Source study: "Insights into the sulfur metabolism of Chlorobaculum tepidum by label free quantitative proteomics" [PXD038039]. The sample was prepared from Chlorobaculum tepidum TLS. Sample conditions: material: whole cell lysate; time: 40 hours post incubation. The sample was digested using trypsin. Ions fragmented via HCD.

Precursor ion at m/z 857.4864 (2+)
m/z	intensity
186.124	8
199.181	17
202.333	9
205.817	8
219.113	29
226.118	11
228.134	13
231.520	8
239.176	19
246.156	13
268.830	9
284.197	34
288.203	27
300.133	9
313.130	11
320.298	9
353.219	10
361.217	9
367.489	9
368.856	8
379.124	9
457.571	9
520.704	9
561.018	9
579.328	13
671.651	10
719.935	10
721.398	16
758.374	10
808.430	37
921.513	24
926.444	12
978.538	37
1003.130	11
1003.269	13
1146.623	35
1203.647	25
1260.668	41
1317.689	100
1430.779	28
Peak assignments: 226.12 internal-GPA | 228.13 internal-IGG | 284.20 b3 | 288.20 y2 | 579.33 y4 | 721.40 y6 | 808.43 y7 | 921.51 y8 | 978.54 y9 | 1146.62 y11 | 1203.65 y12 | 1260.67 y13 | 1317.69 y14 | 1430.78 y15
ID: VAIIGGGPAGLSAAYQLR
ID confidence: 99%
Calculated mass: 1712.9574 Da; Precursor mass error: +0.5 ppm; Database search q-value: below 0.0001; Observed mass: 1712.958 Da; Order taken from the database: V1-I3, P8-A9, Y15-Q16, L17-R18